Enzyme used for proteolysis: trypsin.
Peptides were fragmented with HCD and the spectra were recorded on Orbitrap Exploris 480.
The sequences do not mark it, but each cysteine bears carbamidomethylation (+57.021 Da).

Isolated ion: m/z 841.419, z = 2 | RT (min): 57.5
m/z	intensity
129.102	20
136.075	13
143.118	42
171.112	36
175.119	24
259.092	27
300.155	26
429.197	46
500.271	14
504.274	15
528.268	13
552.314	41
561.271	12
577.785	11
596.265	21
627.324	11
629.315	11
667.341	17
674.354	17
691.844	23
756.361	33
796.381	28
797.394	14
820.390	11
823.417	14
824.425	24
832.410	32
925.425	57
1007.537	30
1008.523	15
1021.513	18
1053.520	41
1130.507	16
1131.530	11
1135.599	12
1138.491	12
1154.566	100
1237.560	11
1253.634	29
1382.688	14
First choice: GLEEVTKEEDTYLR
Reliability: outside chance
Alternatives: GIEEVTKEEDTYLR [outside chance]; GIEEVTKEEDTYIR [outside chance]
Labelled peaks, assuming the first: 175.119 = y1 +R, 552.314 = y4 +TYL, 667.341 = y5 +D, 796.381 = y6 +E, 925.425 = y7 +E, 1053.520 = y8 +K, 1154.566 = y9 +T, 577.785 = y9^2+, 1253.634 = y10 +V, 627.324 = y10^2+, 1382.688 = y11 +E, 691.844 = y11^2+, 756.361 = y12^2+ +E, 171.112 = b2 +GL, 300.155 = b3 +E, 429.197 = b4 +E, 528.268 = b5 +V, 629.315 = b6 +T, 1130.507 = b10, 143.118 = a2, 500.271 = a5, 832.410 = p-H2O^2+, 259.092 = int. EE, 136.075 = immonium Y